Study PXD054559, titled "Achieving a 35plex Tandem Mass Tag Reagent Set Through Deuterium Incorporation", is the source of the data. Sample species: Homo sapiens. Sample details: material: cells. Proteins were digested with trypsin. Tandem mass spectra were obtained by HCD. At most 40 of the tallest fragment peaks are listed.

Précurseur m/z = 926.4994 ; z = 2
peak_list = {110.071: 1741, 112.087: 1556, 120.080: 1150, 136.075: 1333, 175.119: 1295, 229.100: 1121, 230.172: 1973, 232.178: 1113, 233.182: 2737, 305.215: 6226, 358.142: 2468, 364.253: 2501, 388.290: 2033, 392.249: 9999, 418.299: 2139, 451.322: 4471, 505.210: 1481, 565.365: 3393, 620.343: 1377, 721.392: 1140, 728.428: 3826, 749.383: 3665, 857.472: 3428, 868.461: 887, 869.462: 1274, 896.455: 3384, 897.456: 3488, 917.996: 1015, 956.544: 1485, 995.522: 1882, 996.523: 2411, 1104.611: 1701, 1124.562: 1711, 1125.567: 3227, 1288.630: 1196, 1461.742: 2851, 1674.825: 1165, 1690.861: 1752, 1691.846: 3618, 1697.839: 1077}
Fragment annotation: y1 at 451.322 | y2 at 565.365 | y3 at 728.428 | y4 at 857.472 | y5 at 956.544 | b1 at 392.249 | b3 at 620.343 | b4 at 749.383 | b5 at 896.455 | b6 at 995.522 | b7 at 1124.562 | a1 at 364.253 | a4 at 721.392 | a5 at 868.461 | PM internal at 229.100 | PME internal at 358.142 | PMEF internal at 505.210 | imm. F at 120.080 | imm. Y at 136.075 | intact tag at 305.215 | b5 M+1 at 897.456
First choice: (+304.21)-SPMEFVEYNK(+304.21)
ID confidence: fairly confident, 90%
PTMs: a TMTpro tag on the N-terminus and a TMTpro tag on K10
Molecular formula: C72[13C]14H132N14[15N]4O24S
Monoisotopic mass: 1850.9734 Da
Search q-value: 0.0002
Protein match: 1-phosphatidylinositol 4,5-bisphosphate phosphodiesterase beta-3 (PLCB3, Q01970)
Residues: 632-641
Species: Homo sapiens
Observed mass: 1850.984 Da
Order taken from the database: P2-M3